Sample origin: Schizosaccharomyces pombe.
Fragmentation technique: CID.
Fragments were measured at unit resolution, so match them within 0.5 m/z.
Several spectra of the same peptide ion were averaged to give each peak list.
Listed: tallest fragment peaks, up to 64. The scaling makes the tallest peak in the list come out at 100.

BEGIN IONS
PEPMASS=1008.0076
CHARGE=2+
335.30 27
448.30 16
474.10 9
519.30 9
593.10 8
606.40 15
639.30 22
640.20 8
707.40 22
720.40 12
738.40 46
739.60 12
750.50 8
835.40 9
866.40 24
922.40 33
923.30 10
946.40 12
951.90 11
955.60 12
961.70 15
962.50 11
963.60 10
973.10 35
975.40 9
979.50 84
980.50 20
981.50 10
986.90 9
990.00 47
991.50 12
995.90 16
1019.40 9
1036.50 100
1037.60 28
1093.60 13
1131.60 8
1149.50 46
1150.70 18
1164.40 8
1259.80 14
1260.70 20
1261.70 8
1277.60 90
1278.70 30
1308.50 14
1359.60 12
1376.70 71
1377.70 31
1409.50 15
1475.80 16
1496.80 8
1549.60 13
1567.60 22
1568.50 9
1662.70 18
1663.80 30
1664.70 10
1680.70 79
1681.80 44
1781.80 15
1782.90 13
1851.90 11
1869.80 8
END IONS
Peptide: GGYDFVVQINSQTSAITSK (very strong)
Modifications: none
Molecular formula: C88H139N23O31
Calculated monoisotopic mass: 2014.0007 Da
Bond coverage: 13 of 18
From protein: Putative methyltransferase SPBC8D2.16c (pi049, O13641)
Position in protein: 227-245
Taxon: Schizosaccharomyces pombe
Marked peaks: 335.30 [y3+]; 448.30 [y4+]; 519.30 [y5+]; 606.40 [y6+]; 639.30 [b6+]; 640.20 [b6+ 13C]; 707.40 [y7+]; 720.40 [b7-H2O+]; 738.40 [b7+ or y14++]; 835.40 [y8+]; 866.40 [b8+]; 922.40 [y9+]; 923.30 [y9+ 13C]; 979.50 [b9+]; 980.50 [b9+ 13C]; 1019.40 [y10-NH3+]; 1036.50 [y10+]; 1037.60 [y10+ 13C]; 1093.60 [b10+]; 1131.60 [y11-H2O+]; 1149.50 [y11+]; 1150.70 [y11+ 13C]; 1260.70 [y12-NH3+]; 1261.70 [y12-NH3+ 13C]; 1277.60 [y12+]; 1278.70 [y12+ 13C]; 1308.50 [b12+]; 1359.60 [y13-NH3+]; 1376.70 [y13+]; 1377.70 [y13+ 13C]; 1475.80 [y14+]; 1496.80 [b14+]; 1567.60 [b15+]; 1568.50 [b15+ 13C]; 1662.70 [b16-H2O+]; 1663.80 [b16-NH3+]; 1664.70 [b16-NH3+ 13C]; 1680.70 [b16+]; 1681.80 [b16+ 13C]; 1781.80 [b17+]; 1782.90 [b17+ 13C]; 1851.90 [b18-NH3+]